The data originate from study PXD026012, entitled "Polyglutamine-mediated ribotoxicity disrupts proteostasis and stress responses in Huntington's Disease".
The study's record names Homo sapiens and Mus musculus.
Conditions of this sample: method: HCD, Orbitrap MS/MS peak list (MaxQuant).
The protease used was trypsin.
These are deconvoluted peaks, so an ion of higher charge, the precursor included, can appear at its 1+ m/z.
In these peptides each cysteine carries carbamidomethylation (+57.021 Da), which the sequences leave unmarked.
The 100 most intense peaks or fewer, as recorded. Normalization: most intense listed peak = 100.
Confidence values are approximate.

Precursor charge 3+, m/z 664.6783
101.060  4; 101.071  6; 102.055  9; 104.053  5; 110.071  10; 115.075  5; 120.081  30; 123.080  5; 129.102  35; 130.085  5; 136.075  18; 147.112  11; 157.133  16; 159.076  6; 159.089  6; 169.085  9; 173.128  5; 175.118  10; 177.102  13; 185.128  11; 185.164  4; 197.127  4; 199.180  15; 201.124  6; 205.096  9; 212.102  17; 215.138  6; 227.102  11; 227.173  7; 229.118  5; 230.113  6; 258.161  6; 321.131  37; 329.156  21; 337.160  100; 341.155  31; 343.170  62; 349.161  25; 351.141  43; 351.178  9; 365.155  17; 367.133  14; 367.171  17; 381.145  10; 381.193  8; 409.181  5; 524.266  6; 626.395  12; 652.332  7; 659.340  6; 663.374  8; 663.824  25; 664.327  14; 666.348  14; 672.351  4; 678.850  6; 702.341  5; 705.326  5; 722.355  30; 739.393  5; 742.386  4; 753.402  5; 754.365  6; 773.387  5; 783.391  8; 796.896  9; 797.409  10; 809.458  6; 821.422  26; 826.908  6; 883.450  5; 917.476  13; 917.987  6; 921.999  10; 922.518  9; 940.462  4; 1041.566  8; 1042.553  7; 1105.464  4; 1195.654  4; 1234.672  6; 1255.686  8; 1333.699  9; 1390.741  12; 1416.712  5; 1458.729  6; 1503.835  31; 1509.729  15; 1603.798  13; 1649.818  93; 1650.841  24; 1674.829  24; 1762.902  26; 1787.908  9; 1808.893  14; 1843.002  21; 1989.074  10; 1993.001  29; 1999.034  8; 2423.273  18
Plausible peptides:
#1 ASALGSDGVRVTMESALTAR (very likely)
Mods: none | Theoretical neutral mass: 1991.0106 Da | Precursor error: +1.2 ppm | Explained intensity: 17% | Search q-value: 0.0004 | Precursor neutral mass: 1991.013 Da
Identified fragments: 175.118 [y1]; 1390.741 [y13]; 796.896 [y15 2+]; 1649.818 [y16]; 1762.902 [y17]; 917.476 [y18 2+]; 159.076 [b2]; 230.113 [b3]; 212.102 [b3-H2O]; 722.355 [b15-H2O 2+]; 102.055 [Imm-E]; 104.053 [Imm-M]